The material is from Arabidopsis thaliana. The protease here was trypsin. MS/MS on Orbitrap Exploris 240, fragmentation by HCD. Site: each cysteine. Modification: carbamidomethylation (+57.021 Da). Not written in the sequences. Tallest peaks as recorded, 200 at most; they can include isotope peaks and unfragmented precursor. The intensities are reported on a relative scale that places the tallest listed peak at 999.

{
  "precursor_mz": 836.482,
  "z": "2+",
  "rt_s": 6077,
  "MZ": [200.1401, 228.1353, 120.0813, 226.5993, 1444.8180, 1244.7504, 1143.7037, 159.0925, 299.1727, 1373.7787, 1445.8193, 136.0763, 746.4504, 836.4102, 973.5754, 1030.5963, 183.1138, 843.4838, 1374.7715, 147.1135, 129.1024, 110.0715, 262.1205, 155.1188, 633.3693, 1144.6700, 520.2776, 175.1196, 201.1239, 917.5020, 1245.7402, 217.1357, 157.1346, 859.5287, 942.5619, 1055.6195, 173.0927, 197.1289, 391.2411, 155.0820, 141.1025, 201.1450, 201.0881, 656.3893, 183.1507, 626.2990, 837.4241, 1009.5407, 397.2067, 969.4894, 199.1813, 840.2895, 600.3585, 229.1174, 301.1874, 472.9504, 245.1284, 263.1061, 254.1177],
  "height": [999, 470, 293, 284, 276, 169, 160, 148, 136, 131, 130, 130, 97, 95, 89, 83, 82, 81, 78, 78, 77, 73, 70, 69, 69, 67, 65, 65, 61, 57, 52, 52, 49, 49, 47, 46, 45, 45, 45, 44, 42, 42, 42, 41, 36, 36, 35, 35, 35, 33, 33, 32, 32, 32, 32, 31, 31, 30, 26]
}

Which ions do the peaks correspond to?
  147.11 y1
  391.24 y3
  520.28 y4
  633.37 y5
  746.45 y6
  859.53 y7
  973.58 y8
  1143.70 y10
  1244.75 y11
  1373.78 y12
  1444.82 y13
  228.14 b2
  299.17 b3
  129.10 y1-18
  200.14 a2
  173.09 int(AE-28)
  201.09 int(AE)
  201.15 a2 M+1
  1374.77 y12 M+1
  1445.82 y13 M+1

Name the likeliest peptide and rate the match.
#1 NIAETGLNLLLEMLK (very likely, 90%)

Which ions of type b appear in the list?
b2 and b3.

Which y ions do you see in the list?
y1, y3, y4, y5, y6, y7, y8, y10, y11, y12 and y13.

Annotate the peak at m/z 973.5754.
m/z 973.5754 represents y8, namely the last 8 residues (NLLLEMLK), charge 1+.